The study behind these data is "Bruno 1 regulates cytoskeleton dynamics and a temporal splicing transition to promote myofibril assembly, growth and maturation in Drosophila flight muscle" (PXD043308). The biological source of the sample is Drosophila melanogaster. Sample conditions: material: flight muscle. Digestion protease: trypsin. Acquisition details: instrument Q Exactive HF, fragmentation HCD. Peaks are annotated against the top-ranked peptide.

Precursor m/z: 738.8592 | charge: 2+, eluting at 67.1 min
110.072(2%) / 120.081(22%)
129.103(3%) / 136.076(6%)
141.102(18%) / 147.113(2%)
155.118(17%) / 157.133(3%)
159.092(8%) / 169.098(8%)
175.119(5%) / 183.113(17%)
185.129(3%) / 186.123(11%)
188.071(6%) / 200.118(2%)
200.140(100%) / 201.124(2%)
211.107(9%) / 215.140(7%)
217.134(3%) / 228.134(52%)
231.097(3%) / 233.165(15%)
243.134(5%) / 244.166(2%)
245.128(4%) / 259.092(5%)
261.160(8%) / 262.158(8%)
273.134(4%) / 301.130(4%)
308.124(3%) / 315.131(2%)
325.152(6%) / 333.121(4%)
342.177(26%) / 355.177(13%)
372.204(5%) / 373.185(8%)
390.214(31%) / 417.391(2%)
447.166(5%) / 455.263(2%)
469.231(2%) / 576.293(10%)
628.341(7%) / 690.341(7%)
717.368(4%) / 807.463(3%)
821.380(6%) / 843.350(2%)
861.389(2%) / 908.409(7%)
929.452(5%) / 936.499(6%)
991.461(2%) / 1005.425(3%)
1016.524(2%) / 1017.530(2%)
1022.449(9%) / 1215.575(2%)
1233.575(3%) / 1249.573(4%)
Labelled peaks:
390.214: y2+
576.293: y3+
690.341: y4+
821.380: y5+
908.409: y6+
1022.449: y7+
1249.573: y9+
228.134: b2+
342.177: b3+
455.263: b4+
372.204: y2-H2O+
373.185: y2-NH3+
1005.425: y7-NH3+
211.107: b2-NH3+
325.152: b3-NH3+
200.140: a2+
273.134: internal NW-CO
301.130: internal NW
333.121: internal NSM
447.166: internal NSMN
159.092: immonium W
Putative peptide: NINLNSMNWK[Carbamidomethyl]W
Certainty: 75%
Measured neutral mass: 1475.704 Da